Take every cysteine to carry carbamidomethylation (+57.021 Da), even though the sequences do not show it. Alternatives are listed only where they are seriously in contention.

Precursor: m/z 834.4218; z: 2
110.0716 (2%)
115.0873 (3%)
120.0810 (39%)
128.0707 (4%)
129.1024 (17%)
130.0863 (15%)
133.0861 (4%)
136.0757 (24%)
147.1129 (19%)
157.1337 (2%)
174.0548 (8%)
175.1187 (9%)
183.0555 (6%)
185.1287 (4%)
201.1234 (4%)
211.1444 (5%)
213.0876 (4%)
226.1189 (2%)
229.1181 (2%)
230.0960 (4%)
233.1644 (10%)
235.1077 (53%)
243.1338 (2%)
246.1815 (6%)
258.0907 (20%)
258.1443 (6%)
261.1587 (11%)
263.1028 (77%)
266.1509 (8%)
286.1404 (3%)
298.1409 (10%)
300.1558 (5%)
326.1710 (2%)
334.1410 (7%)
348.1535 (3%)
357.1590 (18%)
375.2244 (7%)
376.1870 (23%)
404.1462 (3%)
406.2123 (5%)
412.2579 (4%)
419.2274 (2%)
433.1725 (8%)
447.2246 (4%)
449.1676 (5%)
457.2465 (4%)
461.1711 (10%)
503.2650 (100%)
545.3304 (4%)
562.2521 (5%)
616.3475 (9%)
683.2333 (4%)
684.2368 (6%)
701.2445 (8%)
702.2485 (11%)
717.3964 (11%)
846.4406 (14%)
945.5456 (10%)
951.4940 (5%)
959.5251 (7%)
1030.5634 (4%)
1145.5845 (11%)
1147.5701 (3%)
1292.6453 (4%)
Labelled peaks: imm. F = 120.0810, y1-H2O+ = 129.1024, y1-NH3+ = 130.0863, y1+ = 147.1129, internal AI-CO = 157.1337, internal AI = 185.1287, internal LP = 211.1444, internal PC-CO = 230.0960, internal FL-CO = 233.1644, a2+ = 235.1077, internal IE = 243.1338, y2+ = 246.1815, internal PC = 258.0907, internal FL = 261.1587, b2+ = 263.1028, internal N[+0.9840]AI = 300.1558, internal FN[+0.9840]A = 334.1410, internal PCV = 357.1590, b3+ = 376.1870, y3+ = 406.2123, internal LFN[+0.9840]A = 447.2246, y4+ = 503.2650, y5+ = 616.3475, y6+ = 717.3964, y7+ = 846.4406, y8+ = 959.5251, y9+ = 1030.5634, y10+ = 1145.5845, b10-H2O+ = 1147.5701, y11+ = 1292.6453
Likeliest peptide: DFLFN[+0.9840]AIETLPCVK, probability 0.99
Modifications: deamidation on N5
Bonds covered: 12 of 13
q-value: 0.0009
Neutral mass: 1666.829 Da
Stretches of unproven order: D1-F2

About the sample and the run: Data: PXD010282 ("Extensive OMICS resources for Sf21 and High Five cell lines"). Organisms in this study: Spodoptera frugiperda and Trichoplusia ni. The sample: strain: Sf21; material: cells; extract: tryptic peptides, high pH reversed-phase prefractionated; method: MaxQuant Andromeda peak list, HCD FTMS. Cleaved with trypsin. Fragments with a clear isotope pattern were recalculated as singly charged ions.